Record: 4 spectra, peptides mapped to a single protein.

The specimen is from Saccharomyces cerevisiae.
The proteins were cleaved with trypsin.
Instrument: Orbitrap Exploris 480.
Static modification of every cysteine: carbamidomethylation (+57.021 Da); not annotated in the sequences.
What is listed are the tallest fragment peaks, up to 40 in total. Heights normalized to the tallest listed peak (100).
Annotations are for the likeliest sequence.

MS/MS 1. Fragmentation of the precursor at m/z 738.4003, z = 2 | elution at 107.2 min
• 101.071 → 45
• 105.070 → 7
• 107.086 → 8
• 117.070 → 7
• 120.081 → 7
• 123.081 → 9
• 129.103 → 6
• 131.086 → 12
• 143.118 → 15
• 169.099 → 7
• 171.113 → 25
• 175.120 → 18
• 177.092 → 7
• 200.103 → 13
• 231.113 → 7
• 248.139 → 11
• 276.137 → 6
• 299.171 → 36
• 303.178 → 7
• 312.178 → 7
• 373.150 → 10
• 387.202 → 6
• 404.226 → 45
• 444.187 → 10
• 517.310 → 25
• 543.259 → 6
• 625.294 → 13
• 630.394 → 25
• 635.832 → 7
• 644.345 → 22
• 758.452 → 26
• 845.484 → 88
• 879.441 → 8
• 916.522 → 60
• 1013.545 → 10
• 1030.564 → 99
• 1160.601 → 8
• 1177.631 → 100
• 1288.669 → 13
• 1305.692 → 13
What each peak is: 175.120 is y1+; 303.178 is y2+; 404.226 is y3+; 517.310 is y4+; 630.394 is y5+; 758.452 is y6+; 845.484 is y7+; 916.522 is y8+; 1030.564 is y9+; 1177.631 is y10+; 1305.692 is y11+; 171.113 is b2+; 299.171 is b3+; 387.202 is y3-NH3+; 1013.545 is y9-NH3+; 1160.601 is y10-NH3+; 1288.669 is y11-NH3+; 644.345 is y11-H2O++; 543.259 is b5-NH3+; 143.118 is a2+; 200.103 is internal-AQ; 101.071 is immonium Q; 120.081 is immonium F
Call: VAQFNASQLITQR, 0.99

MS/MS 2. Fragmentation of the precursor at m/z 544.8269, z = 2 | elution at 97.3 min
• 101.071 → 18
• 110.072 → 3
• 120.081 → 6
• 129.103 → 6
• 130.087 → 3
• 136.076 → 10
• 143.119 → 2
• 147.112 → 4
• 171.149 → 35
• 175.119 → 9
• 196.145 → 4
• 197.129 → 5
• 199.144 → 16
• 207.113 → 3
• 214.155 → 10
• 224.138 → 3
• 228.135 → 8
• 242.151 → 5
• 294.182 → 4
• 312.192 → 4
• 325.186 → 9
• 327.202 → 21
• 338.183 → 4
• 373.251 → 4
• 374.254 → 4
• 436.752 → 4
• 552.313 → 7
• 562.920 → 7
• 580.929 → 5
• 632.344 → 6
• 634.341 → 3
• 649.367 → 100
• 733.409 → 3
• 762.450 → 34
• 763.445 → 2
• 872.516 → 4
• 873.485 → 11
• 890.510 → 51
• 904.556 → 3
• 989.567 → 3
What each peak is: 175.119 is y1+; 338.183 is y2+; 552.313 is y4+; 649.367 is y5+; 325.186 is y5++; 762.450 is y6+; 890.510 is y7+; 989.567 is y8+; 199.144 is b2+; 327.202 is b3+; 632.344 is y5-NH3+; 873.485 is y7-NH3+; 436.752 is y7-H2O++; 171.149 is a2+; 214.155 is internal-QL-CO; 228.135 is internal-VQ; 242.151 is internal-QL; 294.182 is internal-LPT-H2O; 312.192 is internal-LPT; 101.071 is immonium Q; 136.076 is immonium Y
Call: VVQLPTIYR, 0.99

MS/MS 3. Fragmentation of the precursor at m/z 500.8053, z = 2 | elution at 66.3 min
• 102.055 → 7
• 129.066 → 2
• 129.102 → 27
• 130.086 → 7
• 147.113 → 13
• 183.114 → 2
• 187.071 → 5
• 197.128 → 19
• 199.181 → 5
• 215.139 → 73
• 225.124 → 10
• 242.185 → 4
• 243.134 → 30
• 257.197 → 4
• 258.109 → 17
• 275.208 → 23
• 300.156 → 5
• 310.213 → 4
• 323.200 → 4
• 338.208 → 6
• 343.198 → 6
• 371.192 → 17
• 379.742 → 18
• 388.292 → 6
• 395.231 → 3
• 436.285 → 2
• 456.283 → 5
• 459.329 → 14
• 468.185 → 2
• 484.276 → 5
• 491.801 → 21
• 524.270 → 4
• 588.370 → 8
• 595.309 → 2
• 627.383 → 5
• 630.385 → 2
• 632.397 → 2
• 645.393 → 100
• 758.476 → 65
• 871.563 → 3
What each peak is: 147.113 is y1+; 275.208 is y2+; 388.292 is y3+; 459.329 is y4+; 588.370 is y5+; 645.393 is y6+; 323.200 is y6++; 758.476 is y7+; 379.742 is y7++; 871.563 is y8+; 436.285 is y8++; 243.134 is b2+; 129.102 is y1-H2O+; 130.086 is y1-NH3+; 257.197 is y2-H2O+; 627.383 is y6-H2O+; 225.124 is b2-H2O+; 338.208 is b3-H2O+; 395.231 is b4-H2O+; 524.270 is b5-H2O+; 595.309 is b6-H2O+; 102.055 is a1+; 215.139 is a2+; 491.801 is precursor-H2O++; 187.071 is internal-GE; 242.185 is internal-IK; 258.109 is internal-GEA; 300.156 is internal-IGE; 371.192 is internal-IGEA
Call: ELIGEAIKK, 0.99

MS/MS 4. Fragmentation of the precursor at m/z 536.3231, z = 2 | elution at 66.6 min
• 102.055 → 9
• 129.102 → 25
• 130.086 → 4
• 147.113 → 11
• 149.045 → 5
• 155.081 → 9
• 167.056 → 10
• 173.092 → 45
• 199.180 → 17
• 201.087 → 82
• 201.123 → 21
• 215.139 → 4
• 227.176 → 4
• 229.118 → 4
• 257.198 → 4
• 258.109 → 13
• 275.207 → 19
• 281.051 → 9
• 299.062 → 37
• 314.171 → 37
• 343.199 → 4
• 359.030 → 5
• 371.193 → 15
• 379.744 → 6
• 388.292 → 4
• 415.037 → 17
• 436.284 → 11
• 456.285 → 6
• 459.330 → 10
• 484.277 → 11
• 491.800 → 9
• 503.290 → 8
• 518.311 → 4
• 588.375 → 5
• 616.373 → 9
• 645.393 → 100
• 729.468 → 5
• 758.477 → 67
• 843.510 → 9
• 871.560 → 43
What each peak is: 147.113 is y1+; 275.207 is y2+; 388.292 is y3+; 459.330 is y4+; 588.375 is y5+; 645.393 is y6+; 758.477 is y7+; 379.744 is y7++; 871.560 is y8+; 436.284 is y8++; 201.087 is b2+; 314.171 is b3+; 484.277 is b5+; 129.102 is y1-H2O+; 130.086 is y1-NH3+; 257.198 is y2-H2O+; 491.800 is y9-H2O++; 173.092 is a2+; 199.180 is internal-LI-CO; 227.176 is internal-LI; 258.109 is internal-GEA; 371.193 is internal-IGEA; 102.055 is immonium E
Call: AELIGEAIKK, 0.99

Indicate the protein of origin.
Prohibitin-2 (PHB2, P50085).

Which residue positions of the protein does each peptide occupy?
VVQLPTIYR (131-139), VAQFNASQLITQR (162-174), AELIGEAIKK (252-261), ELIGEAIKK (253-261).

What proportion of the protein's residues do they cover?
Sequence coverage: 32/310 residues, 10%.